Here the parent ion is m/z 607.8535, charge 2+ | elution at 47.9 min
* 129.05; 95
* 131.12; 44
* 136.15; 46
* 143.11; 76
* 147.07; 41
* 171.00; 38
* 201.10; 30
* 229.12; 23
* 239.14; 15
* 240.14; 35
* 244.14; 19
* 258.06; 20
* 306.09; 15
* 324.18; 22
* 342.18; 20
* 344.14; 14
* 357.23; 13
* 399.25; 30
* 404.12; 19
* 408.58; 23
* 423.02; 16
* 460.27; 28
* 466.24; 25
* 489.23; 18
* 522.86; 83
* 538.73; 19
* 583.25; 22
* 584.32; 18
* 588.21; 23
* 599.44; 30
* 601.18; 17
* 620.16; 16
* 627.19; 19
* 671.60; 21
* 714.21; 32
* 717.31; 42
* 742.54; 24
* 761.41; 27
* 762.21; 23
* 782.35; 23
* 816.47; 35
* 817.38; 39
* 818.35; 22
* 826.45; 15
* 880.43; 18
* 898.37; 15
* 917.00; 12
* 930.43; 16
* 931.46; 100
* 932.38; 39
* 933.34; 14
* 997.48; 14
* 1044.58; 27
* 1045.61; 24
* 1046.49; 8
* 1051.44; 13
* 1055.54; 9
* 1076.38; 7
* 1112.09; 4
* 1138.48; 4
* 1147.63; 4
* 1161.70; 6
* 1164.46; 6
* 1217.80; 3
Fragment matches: {"y1": 147.07, "y4": 460.27, "y5": 588.21, "y6": 717.31, "y7": 816.47, "y8": 931.46, "y8^2": 466.24, "y9": 1044.58, "y9^2": 522.86, "b2": 171.00, "b4": 399.25, "b6": 627.19, "b9": 997.48, "y1-H2O": 129.05, "y2-NH3": 201.10, "b10-NH3": 1051.44, "a2": 143.11, "y8 M+1": 932.38}
Call: GLIDVEKELAK (confidence 0.99)
Mods: none
Molecular formula: C54H95N13O18
Mass error: +0.5 ppm
Explained intensity: 47%
Bonds covered: 8 of 10
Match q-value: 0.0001
Neutral mass: 1213.692 Da
Order taken from the database: G1-L2, E8-L9

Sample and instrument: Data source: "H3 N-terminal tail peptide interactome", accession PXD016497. The sample originates from Xenopus laevis. Streptavidin beads carrying biotinylated H3.3 tail peptides incubated with interphase or mitotic egg extracts, washed, on-bead trypsin/LysC digestion, C18 StageTip desalting; RSLCnano nanoLC coupled to an Orbitrap Fusion Tribrid; Sequest HF search (Proteome Discoverer). The sample: material: egg extract; extract: biotinylated H3.3 N-terminal tail peptide pull-down, streptavidin beads. Protein digestion was performed with trypsin. The method of fragmentation was HCD. Fragment m/z values are accurate only to about 0.5.